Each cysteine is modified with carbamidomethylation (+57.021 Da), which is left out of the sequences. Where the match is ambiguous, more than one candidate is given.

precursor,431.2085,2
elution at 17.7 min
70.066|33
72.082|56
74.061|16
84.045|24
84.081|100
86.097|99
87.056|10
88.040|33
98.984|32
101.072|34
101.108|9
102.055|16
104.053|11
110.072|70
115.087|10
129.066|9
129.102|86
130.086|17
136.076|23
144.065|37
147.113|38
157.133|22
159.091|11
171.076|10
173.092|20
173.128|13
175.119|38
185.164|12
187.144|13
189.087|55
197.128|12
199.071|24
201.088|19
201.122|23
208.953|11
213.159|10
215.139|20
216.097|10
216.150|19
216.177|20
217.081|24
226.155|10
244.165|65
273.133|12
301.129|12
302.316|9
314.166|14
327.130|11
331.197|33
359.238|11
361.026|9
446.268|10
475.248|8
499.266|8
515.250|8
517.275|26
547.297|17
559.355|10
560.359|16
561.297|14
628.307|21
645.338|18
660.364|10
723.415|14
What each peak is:
ion	m/z
imm P	70.066
imm T	74.061
imm Q-NH3	84.045
imm K-NH3	84.081
a1	88.040
imm Q	101.072
imm K	101.108
y1-H2O	129.102
y1-NH3	130.086
y1	147.113
imm W	159.091
a2	189.087
b2-H2O	199.071
b2	217.081
y2-H2O	226.155
y2	244.165
b3-H2O	327.130
y3	331.197
y4-H2O	499.266
y4	517.275
y5-NH3	628.307
y5	645.338
Putative IDs:
- DTQWSPK, probability 99%
Modified residues: none; Molecular formula: C38H56N10O13; Theoretical neutral mass: 860.4028 Da

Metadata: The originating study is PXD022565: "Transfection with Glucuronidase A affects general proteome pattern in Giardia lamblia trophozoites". Sample organism: Giardia duodenalis assemblage B. Recorded for this sample: strain: WBC6; material: trophozoites; genotype: wild type (untransfected); medium: modified TYI-S-33. Proteins were subjected to digestion with trypsin. Precursors were fragmented using HCD; instrument: Q Exactive HF.